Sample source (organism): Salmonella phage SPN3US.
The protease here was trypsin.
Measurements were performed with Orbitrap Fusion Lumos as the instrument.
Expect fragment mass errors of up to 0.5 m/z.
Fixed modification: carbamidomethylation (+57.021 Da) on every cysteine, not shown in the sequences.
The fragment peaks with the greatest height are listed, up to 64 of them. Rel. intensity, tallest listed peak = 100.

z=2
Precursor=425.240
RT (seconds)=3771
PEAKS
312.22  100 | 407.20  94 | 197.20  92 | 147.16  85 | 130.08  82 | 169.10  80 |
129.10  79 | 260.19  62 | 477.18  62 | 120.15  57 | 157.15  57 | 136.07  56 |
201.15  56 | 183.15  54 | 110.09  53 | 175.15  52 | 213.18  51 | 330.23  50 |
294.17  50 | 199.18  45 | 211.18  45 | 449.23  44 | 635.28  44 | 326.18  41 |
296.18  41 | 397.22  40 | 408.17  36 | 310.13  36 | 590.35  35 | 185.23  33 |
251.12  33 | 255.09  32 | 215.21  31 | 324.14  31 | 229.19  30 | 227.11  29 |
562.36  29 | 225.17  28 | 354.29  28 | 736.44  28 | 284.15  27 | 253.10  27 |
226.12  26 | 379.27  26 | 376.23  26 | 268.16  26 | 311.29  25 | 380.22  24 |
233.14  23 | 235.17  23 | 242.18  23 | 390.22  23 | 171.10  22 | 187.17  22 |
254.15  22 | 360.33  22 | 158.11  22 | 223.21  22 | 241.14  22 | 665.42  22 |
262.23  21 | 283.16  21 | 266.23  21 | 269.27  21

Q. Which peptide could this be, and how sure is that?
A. (ac)-ATDLFLK - fairly confident

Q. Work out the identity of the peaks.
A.
120.15,imm F
129.10,y1-H2O
147.16,y1
187.17,a2
215.21,b2
242.18,y2-H2O
260.19,y2
330.23,b3
390.22,y3-NH3
407.20,y3
408.17,y3 isotope
590.35,b5
635.28,y5
736.44,y6

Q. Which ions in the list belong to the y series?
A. y1, y2, y3, y5 and y6.

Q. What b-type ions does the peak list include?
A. b2, b3 and b5.

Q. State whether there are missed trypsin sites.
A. Zero missed sites.

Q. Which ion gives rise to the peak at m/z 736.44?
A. You are looking at y6 at m/z 736.44, which corresponds to the last 6 residues (TDLFLK), charge 1+.